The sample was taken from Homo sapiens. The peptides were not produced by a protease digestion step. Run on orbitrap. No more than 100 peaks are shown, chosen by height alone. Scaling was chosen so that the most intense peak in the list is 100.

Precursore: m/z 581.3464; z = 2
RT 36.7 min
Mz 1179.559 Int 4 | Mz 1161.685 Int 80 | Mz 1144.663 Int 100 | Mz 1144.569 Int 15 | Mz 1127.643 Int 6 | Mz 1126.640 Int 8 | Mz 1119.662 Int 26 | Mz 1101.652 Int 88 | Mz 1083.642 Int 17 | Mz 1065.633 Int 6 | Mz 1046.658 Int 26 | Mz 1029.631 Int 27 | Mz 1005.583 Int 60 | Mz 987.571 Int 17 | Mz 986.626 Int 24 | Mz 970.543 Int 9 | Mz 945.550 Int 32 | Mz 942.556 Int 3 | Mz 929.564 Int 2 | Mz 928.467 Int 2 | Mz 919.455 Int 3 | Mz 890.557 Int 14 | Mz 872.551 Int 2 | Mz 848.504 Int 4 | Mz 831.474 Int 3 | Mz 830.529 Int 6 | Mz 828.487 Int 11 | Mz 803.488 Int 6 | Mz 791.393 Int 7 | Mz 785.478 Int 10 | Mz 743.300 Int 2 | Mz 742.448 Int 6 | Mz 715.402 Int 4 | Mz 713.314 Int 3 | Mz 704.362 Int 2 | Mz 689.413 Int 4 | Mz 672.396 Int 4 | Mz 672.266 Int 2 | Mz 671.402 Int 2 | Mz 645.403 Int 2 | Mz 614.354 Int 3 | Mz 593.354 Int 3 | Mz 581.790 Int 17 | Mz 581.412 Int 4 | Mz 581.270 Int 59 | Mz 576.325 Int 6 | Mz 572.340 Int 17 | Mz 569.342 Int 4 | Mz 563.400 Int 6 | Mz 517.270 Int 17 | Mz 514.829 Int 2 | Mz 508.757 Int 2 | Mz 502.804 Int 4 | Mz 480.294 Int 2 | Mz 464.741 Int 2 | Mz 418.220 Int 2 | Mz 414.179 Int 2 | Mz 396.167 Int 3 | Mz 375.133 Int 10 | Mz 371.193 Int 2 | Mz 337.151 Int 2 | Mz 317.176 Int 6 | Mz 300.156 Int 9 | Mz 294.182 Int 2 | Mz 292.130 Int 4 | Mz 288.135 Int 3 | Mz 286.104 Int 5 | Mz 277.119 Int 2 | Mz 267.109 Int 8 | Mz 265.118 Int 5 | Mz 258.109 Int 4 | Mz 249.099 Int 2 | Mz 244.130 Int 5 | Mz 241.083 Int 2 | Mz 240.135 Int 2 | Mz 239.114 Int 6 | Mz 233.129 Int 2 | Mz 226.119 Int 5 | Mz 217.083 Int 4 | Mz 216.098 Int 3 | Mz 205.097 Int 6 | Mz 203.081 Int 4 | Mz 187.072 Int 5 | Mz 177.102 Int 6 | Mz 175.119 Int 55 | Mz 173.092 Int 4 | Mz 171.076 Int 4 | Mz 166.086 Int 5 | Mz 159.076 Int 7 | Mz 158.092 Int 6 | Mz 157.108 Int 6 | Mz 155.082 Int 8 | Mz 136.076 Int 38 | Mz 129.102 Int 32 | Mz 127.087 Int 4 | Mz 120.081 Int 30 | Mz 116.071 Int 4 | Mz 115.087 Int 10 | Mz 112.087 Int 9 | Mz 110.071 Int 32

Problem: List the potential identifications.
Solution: DAILRYVRR
Conf.: very strong

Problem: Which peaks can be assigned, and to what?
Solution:
* 112.09 = imm R-NH3
* 136.08 = imm Y
* 157.11 = y1-H2O
* 158.09 = y1-NH3
* 159.08 = a2
* 175.12 = y1
* 187.07 = b2
* 300.16 = b3
* 569.34 = b5
* 572.34 = p-H2O(2+)
* 576.33 = y4-NH3
* 593.35 = y4
* 831.47 = b7
* 970.54 = b8-NH3
* 987.57 = b8
* 1029.63 = y8-NH3
* 1046.66 = y8
* 1161.69 = p

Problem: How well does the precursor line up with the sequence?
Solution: Since the calculated m/z is 581.3462, the error works out to +0.4 ppm.

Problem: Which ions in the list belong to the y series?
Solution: y1, y4 and y8.

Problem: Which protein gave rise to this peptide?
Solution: Large proline-rich protein BAG6 (BAG6, P46379), residues 934 to 942.

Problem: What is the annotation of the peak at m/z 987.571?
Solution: m/z 987.571 corresponds to b8, i.e. the first 8 residues (DAILRYVR), charge 1+.